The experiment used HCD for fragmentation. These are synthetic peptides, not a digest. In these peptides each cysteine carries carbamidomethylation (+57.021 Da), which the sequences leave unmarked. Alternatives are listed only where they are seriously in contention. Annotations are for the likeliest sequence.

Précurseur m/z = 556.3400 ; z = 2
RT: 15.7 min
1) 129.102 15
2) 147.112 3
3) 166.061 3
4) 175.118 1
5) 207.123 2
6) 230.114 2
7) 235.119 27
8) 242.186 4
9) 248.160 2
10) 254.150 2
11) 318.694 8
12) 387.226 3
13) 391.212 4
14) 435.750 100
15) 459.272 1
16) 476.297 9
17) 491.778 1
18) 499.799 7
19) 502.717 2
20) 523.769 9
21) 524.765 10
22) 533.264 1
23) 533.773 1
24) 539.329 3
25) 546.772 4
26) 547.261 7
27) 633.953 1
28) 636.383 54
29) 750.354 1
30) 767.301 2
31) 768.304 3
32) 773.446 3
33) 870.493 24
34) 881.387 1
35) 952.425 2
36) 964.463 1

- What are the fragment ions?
  175.12 = y1 +R; 539.33 = y5; 636.38 = y6 +P; 318.69 = y6^2; 773.45 = y7 +H; 387.23 = y7^2; 870.49 = y8 +P; 435.75 = y8^2; 499.80 = y9^2 +K; 242.19 = b2 +IK; 476.30 = b4 +PH; 459.27 = b4-NH3; 207.12 = PH-CO internal; 235.12 = PH internal

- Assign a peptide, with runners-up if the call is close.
  IKPHPPVAPR
Probability: 99%

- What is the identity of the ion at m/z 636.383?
  m/z 636.383 corresponds to y6, i.e. the last 6 residues (PPVAPR), charge 1+.

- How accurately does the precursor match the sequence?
  That is an error of -0.7 ppm, since the calculated m/z is 556.3404.

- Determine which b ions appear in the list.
  b2 and b4.